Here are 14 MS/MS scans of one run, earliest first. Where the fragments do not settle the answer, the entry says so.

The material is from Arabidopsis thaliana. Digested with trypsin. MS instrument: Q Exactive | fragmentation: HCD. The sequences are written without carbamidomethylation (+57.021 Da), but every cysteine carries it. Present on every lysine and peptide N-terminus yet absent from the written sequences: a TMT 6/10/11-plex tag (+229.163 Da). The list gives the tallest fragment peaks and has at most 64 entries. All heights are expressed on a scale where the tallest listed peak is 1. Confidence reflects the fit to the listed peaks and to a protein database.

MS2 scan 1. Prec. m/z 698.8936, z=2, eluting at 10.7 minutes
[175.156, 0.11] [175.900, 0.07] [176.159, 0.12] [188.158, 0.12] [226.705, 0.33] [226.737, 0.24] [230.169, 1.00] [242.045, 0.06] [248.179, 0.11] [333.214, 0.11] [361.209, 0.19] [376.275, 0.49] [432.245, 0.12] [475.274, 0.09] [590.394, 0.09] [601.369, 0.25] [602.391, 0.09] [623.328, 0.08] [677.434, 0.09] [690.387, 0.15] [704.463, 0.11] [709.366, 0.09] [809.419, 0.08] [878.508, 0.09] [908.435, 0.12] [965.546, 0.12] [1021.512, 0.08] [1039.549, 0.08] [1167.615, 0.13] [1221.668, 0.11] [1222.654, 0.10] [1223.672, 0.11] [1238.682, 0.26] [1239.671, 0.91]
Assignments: 376.275 y1, 677.434 y4, 878.508 y6, 965.546 y7, 361.209 b1, 432.245 b2, 908.435 b7, 1021.512 b8, 333.214 a1, 690.387 precursor-NH3++, 230.169 whole tag
Assignment: MASSNSTIK - near certain
Matched intensity: 41%

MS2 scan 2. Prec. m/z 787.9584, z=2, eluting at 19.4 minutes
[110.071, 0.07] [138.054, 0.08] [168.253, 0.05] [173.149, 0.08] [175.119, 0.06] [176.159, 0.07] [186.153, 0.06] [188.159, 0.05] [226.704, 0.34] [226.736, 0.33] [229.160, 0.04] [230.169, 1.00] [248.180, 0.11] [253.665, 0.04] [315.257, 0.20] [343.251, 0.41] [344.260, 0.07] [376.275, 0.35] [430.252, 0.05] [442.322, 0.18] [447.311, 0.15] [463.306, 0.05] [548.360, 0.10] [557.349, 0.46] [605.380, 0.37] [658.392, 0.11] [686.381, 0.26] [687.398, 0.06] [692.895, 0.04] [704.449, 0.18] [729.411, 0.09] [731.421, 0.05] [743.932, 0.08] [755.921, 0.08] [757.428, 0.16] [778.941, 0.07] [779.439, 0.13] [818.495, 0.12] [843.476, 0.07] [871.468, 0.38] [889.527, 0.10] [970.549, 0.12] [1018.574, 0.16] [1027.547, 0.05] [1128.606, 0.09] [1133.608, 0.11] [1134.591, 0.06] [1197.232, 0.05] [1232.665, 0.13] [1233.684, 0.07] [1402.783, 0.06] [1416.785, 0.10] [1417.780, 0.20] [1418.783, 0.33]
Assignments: 376.275 y1, 447.311 y2, 548.360 y3, 605.380 y4, 704.449 y5, 818.495 y6, 889.527 y7, 1018.574 y8, 1133.608 y9, 1232.665 y10, 343.251 b1, 442.322 b2, 557.349 b3, 757.428 b5, 871.468 b6, 1128.606 b9, 315.257 a1, 843.476 a6, 779.439 precursor-NH3++, 230.169 whole tag, 344.260 b1 13C, 1233.684 y10 13C
Assignment: LVDEANVGTAK - near certain
Matched intensity: 61%

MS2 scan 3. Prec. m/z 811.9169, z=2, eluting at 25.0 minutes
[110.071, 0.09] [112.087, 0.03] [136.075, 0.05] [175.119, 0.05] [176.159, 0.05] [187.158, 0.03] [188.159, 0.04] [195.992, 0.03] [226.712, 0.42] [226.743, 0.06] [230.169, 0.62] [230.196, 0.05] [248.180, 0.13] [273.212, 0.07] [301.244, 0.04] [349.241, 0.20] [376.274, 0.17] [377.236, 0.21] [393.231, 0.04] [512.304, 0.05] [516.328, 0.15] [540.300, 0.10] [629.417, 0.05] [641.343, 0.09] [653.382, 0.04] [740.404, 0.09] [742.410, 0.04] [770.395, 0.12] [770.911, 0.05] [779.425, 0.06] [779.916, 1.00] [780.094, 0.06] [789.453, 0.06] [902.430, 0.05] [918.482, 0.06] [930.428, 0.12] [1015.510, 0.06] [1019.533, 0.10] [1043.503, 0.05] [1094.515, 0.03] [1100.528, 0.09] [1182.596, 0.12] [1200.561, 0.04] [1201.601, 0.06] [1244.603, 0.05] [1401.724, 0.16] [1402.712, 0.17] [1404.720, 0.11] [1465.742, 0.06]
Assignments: 376.274 y1, 377.236 b1, 540.300 b2, 641.343 b3, 770.395 b4, 930.428 b5, 1043.503 b6, 1100.528 b7, 516.328 y3-CH4SO, 629.417 y4-CH4SO, 789.453 y5-CH4SO, 918.482 y6-CH4SO, 1019.533 y7-CH4SO, 1182.596 y8-CH4SO, 349.241 a1, 512.304 a2, 902.430 a5, 1015.510 a6, 779.916 precursor-CH4SO++, 136.075 imm Y, 230.169 whole tag
Assignment: FYTECLGM(+15.99)K - near certain
Matched intensity: 62%

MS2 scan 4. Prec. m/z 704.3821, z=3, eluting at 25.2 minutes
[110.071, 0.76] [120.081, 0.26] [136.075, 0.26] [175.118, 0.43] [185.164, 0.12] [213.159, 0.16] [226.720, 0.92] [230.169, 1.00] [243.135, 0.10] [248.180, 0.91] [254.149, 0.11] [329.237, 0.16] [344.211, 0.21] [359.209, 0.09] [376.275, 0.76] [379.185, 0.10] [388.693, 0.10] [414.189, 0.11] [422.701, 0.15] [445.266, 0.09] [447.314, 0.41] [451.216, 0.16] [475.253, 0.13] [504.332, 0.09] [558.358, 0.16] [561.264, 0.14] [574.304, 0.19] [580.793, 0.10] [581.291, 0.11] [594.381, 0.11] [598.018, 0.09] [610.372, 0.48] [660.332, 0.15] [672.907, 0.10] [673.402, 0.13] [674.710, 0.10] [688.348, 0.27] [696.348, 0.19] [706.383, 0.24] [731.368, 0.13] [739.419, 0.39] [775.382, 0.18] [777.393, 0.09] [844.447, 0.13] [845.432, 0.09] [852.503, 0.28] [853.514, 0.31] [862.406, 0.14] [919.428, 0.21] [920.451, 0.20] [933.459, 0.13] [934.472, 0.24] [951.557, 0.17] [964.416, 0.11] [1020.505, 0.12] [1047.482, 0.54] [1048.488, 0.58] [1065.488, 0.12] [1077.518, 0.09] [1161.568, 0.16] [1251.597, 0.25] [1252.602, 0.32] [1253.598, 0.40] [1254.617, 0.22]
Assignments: 376.275 y1, 447.314 y2, 610.372 y3, 739.419 y4, 852.503 y5, 951.557 y6, 359.209 b1, 574.304 b3, 688.348 b4, 775.382 b5, 862.406 b6, 919.428 b7, 1047.482 b8, 136.075 imm Y, 230.169 whole tag, 1048.488 b8 13C
Assignment: ESQNSSGQIVLEYAK - near certain
Matched intensity: 38%

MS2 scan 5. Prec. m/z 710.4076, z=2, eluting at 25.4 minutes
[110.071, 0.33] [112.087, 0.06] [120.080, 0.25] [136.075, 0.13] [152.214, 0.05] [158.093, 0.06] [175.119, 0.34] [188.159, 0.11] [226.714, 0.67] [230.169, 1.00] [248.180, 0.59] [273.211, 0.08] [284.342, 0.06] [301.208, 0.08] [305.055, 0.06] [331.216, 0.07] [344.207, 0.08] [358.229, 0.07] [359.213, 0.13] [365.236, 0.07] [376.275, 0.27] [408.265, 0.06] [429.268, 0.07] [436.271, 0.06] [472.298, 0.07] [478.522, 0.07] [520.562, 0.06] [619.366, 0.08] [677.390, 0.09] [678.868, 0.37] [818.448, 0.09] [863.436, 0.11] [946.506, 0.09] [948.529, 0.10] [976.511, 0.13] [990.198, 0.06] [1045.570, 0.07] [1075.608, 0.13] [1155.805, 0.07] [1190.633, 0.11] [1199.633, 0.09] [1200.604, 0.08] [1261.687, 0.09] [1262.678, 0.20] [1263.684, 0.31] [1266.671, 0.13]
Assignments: 175.119 y1, 948.529 y8, 359.213 b1, 472.298 b2, 619.366 b3, 158.093 y1-NH3, 331.216 a1, 112.087 imm R-NH3, 120.080 imm F, 230.169 whole tag
Assignment: EIFQAQVISR - near certain
Matched intensity: 29%

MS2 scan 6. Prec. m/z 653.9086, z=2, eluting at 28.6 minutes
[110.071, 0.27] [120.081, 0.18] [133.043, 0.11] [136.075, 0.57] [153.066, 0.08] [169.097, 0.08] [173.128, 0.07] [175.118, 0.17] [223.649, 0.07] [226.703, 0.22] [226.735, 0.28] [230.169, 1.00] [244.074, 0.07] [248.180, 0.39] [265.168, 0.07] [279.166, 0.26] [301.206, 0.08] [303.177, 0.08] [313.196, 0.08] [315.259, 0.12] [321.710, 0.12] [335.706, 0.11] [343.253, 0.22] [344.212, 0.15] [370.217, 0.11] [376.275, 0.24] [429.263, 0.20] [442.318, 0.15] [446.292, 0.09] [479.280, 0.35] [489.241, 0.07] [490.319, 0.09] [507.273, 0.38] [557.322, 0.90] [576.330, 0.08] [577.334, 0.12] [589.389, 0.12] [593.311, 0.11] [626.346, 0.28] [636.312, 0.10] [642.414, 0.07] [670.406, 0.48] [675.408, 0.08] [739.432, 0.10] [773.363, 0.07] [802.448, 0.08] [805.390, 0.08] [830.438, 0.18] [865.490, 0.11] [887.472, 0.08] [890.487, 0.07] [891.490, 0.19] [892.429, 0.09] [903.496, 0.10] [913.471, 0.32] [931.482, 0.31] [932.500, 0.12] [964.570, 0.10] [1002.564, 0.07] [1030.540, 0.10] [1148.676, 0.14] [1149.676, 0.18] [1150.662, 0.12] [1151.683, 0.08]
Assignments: 376.275 y1, 490.319 y2, 865.490 y5, 964.570 y6, 343.253 b1, 442.318 b2, 589.389 b3, 315.259 a1, 120.081 imm F, 230.169 whole tag
Assignment: IVFVENK - toss-up / LVFVENK - toss-up
These differ only by I and L, which have the same mass.

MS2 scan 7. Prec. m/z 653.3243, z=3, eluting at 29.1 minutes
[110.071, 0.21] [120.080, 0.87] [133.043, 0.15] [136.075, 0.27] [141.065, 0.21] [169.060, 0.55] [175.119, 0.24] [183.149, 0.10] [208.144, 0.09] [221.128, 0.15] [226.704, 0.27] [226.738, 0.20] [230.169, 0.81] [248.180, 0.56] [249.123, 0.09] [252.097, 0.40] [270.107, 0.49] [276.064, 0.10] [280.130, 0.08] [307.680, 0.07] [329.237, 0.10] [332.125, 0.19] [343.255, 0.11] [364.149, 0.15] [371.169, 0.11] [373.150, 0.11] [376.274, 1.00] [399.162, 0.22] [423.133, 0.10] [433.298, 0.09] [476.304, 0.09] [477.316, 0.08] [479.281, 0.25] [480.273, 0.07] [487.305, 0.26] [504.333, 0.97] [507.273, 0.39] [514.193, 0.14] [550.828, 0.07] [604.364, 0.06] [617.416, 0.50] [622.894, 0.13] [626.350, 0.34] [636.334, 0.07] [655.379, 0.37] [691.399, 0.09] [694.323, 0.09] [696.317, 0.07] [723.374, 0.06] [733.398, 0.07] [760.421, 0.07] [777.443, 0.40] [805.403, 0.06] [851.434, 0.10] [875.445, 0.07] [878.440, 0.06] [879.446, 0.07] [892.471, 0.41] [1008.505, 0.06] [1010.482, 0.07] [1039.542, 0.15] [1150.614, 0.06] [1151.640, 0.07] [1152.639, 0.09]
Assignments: 175.119 y1, 694.323 y6, 1008.505 y9, 329.237 b1, 476.304 b2, 636.334 b3, 723.374 b4, 851.434 b5, 120.080 imm F, 133.043 imm C(cam), 230.169 whole tag
Assignment: VFCSQVSNLSTEMAR - very likely
Matched intensity: 19%

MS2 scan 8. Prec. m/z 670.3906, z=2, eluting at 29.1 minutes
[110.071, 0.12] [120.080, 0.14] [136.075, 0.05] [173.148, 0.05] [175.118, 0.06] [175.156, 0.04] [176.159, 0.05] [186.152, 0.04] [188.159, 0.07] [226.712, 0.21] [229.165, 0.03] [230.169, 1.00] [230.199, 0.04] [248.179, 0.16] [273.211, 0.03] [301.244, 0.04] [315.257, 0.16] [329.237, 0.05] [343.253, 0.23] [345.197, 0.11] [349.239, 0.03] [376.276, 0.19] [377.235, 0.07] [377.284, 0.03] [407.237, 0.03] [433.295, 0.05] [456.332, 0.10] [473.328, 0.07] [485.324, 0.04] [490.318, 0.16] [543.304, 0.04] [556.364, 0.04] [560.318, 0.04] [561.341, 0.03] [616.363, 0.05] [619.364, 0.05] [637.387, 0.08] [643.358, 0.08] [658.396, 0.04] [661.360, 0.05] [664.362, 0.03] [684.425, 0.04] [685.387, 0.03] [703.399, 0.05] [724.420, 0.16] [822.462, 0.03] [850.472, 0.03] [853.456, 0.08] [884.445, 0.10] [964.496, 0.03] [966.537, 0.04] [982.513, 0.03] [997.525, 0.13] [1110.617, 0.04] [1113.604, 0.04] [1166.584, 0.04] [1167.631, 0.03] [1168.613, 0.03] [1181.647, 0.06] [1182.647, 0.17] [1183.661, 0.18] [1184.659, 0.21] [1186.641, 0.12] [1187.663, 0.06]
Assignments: 376.276 y1, 433.295 y2, 490.318 y3, 637.387 y4, 724.420 y5, 884.445 y6, 997.525 y7, 343.253 b1, 456.332 b2, 616.363 b3, 703.399 b4, 850.472 b5, 964.496 b7, 685.387 b4-H2O, 315.257 a1, 822.462 a5, 120.080 imm F, 230.169 whole tag, 377.284 y1 13C
Assignment: ILCSFGGK - near certain
Matched intensity: 48%

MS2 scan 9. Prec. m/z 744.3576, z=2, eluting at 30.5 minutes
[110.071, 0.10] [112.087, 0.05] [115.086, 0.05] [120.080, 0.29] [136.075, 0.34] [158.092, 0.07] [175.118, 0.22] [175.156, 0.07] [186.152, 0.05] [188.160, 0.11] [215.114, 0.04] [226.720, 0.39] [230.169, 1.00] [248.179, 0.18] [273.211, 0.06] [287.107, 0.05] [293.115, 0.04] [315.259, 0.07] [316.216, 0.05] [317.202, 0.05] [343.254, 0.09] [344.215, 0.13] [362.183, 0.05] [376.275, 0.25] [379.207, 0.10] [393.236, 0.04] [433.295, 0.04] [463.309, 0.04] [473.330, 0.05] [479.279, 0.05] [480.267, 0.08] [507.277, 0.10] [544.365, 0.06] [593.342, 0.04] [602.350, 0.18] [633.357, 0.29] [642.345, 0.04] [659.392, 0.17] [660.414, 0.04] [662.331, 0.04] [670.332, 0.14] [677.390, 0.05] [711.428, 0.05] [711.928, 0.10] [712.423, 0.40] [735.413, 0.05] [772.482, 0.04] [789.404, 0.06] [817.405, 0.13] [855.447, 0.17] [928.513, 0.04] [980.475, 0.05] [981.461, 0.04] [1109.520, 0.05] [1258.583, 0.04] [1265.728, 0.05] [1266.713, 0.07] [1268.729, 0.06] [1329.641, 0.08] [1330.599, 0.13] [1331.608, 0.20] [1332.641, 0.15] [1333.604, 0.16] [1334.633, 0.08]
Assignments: 175.118 y1, 379.207 y3, 981.461 y7, 344.215 b1, 507.277 b2, 670.332 b3, 817.405 b4, 980.475 b5, 1109.520 b6, 158.092 y1-NH3, 215.114 y2-NH3, 362.183 y3-NH3, 316.216 a1, 479.279 a2, 642.345 a3, 789.404 a4, 112.087 imm R-NH3, 120.080 imm F, 136.075 imm Y, 230.169 whole tag
Assignment: NYYFYEFGR - near certain
Matched intensity: 40%

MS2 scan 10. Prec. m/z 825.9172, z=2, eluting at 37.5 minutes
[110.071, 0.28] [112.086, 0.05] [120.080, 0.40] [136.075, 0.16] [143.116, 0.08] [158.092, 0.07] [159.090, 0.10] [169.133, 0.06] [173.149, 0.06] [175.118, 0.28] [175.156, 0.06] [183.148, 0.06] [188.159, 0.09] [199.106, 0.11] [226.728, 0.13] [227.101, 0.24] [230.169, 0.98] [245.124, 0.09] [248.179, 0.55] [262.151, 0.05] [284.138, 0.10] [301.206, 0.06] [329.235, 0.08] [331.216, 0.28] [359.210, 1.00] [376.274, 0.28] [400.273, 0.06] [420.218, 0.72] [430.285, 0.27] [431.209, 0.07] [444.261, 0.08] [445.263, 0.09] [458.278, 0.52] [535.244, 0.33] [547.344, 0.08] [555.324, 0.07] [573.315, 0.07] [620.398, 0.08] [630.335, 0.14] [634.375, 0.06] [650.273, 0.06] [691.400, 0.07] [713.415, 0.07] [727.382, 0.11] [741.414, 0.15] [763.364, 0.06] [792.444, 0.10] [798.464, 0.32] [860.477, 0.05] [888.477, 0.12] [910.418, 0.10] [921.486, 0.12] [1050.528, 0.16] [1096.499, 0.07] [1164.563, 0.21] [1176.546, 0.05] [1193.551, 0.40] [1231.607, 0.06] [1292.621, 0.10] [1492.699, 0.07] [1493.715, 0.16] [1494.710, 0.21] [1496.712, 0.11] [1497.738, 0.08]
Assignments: 175.118 y1, 262.151 y2, 420.218 y4, 535.244 y5, 650.273 y6, 910.418 y8, 1096.499 y9, 1193.551 y10, 1292.621 y11, 359.210 b1, 458.278 b2, 741.414 b4, 888.477 b5, 1231.607 b8, 158.092 y1-NH3, 245.124 y2-NH3, 331.216 a1, 430.285 a2, 713.415 a4, 860.477 a5, 284.138 int(PW), 431.209 int(PWF), 112.086 imm R-NH3, 120.080 imm F, 159.090 imm W, 230.169 whole tag
Assignment: EVPWFLDDGTSR - near certain
Matched intensity: 57%

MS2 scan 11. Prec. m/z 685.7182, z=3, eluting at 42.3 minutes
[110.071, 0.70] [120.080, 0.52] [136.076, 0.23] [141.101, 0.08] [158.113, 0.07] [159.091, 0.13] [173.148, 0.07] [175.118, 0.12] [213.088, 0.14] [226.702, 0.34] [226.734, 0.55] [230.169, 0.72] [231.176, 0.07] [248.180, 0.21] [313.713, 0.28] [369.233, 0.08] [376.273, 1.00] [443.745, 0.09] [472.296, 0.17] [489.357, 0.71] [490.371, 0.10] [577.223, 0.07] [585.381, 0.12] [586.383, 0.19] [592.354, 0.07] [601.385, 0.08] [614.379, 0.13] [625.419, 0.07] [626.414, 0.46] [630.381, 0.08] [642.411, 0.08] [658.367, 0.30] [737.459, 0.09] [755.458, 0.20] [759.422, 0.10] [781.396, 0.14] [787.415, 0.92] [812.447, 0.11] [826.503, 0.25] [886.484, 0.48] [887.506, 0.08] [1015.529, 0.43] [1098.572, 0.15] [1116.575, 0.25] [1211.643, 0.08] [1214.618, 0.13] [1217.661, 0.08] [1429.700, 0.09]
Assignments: 376.273 y1, 489.357 y2, 626.414 y3, 313.713 y3++, 755.458 y4, 826.503 y5, 472.296 b2, 658.367 b3, 787.415 b4, 886.484 b5, 1015.529 b6, 1116.575 b7, 369.233 y4-H2O++, 1098.572 b7-H2O, 1211.643 b8-H2O, 630.381 a3, 759.422 a4, 110.071 imm H, 159.091 imm W, 230.169 whole tag, 231.176 whole tag 13C
Assignment: ELWEVETLAEHIK - near certain
Matched intensity: 65%

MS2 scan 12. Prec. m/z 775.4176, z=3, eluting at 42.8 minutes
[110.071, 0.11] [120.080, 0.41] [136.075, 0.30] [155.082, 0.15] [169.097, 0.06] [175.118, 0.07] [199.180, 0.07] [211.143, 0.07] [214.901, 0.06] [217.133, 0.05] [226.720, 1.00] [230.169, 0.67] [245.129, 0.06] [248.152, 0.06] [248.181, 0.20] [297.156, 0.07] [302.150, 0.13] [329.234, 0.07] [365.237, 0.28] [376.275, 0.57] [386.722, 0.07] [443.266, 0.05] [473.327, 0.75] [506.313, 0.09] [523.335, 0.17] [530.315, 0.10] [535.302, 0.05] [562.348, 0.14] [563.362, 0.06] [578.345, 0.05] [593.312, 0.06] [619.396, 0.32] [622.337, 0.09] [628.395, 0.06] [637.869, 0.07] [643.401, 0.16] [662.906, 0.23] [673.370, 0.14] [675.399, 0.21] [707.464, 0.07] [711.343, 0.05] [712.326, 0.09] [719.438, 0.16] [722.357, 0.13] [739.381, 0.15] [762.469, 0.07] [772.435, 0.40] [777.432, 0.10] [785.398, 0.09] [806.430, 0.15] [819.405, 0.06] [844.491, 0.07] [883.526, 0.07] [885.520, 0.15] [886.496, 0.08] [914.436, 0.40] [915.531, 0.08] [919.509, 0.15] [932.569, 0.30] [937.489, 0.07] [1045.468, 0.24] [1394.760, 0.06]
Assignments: 376.275 y1, 473.327 y2, 675.399 y4, 919.509 y6, 530.315 b4, 643.401 b5, 772.435 b6, 885.520 b7, 120.080 imm F, 136.075 imm Y, 230.169 whole tag
Assignment: AASALELAQAYSPFSDPK - very likely
Matched intensity: 37%

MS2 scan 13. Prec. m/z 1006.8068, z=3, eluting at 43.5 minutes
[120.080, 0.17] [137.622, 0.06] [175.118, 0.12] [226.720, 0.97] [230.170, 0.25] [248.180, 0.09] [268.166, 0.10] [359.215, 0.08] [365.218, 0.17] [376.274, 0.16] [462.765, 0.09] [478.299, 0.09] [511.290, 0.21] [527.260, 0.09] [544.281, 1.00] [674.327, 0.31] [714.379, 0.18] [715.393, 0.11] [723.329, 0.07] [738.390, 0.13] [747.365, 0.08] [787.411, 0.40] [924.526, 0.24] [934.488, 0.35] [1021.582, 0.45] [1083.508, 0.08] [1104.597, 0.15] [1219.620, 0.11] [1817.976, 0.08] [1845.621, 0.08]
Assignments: 175.118 y1, 544.281 y5, 714.379 y7, 924.526 y9, 462.765 y9++, 1021.582 y10, 511.290 y10++, 359.215 b1, 674.327 b3, 787.411 b4, 934.488 b5, 1104.597 b7, 1219.620 b8, 527.260 y5-NH3, 268.166 int(PLG), 365.218 int(PPLG), 478.299 int(PPLGI), 120.080 imm F, 230.170 whole tag, 715.393 y7 13C
Assignment: EWELFAVDNCTCENPPLGIPQGSR - very likely
Matched intensity: 72%

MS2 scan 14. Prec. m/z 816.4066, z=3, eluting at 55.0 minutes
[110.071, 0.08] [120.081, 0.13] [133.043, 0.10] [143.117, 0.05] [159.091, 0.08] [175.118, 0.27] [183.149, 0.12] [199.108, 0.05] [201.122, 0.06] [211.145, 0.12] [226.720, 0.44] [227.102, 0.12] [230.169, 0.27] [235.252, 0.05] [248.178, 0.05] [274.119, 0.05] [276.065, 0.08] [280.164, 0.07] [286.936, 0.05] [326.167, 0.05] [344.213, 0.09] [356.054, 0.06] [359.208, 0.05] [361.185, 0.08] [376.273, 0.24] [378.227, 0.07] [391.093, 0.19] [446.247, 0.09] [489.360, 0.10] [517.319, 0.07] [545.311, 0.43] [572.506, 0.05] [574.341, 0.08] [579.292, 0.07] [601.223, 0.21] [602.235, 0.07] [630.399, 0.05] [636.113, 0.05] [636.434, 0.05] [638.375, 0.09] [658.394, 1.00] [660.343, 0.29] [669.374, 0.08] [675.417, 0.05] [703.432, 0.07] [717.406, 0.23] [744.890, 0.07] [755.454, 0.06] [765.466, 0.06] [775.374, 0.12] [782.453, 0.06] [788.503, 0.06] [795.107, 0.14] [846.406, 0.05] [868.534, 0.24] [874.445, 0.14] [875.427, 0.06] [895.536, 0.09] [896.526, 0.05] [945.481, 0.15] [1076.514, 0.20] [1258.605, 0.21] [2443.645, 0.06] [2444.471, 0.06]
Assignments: 175.118 y1, 361.185 y3, 660.343 y5, 775.374 y6, 874.445 y7, 945.481 y8, 1076.514 y9, 359.208 b1, 446.247 b2, 545.311 b3, 658.394 b4, 755.454 b5, 868.534 b6, 1258.605 b9, 517.319 a3, 630.399 a4, 183.149 int(LP-CO), 211.145 int(LP), 274.119 int(IC), 276.065 int(CD), 391.093 int(CDD), 601.223 int(PICDD), 133.043 imm C(cam), 159.091 imm W, 230.169 whole tag, 602.235 int(PICDD) 13C
Assignment: ESVLPICDDIMAVDWIADR - near certain
Matched intensity: 59%